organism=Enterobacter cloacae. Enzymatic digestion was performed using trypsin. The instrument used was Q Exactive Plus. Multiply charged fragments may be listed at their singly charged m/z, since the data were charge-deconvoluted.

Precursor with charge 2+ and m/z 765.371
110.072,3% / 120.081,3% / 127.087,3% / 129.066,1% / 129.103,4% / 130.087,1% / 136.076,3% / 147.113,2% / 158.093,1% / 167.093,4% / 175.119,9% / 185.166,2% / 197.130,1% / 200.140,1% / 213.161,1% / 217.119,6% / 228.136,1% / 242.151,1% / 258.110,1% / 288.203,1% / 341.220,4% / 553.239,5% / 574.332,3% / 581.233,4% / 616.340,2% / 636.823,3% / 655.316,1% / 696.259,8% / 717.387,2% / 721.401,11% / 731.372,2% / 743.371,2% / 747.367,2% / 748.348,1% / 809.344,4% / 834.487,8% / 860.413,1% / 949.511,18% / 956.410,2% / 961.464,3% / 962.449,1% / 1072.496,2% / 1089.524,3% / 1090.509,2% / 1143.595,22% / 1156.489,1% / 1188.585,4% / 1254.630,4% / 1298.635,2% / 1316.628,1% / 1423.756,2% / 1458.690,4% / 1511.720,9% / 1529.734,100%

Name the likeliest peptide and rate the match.
1. AGEEH[+57.0215]DIFANTLR (fairly confident, 90%)

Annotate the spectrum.
y1 +R 175.12
y2 +L 288.20
y5 +ANT 574.33
y6 +F 721.40
y7 +I 834.49
y8 +D 949.51
y9 +H[+57.0215] 1143.60
y10²⁺ +E 636.82
y12 +GE 1458.69
b2 +AG 129.07
b3 +E 258.11
b5 +EH[+57.0215] 581.23
b6 +D 696.26
b7 +I 809.34
b8 +F 956.41
y1-NH3 158.09
y10-H2O 1254.63
a5 553.24
parent 1529.73
Imm-H 110.07
Imm-F 120.08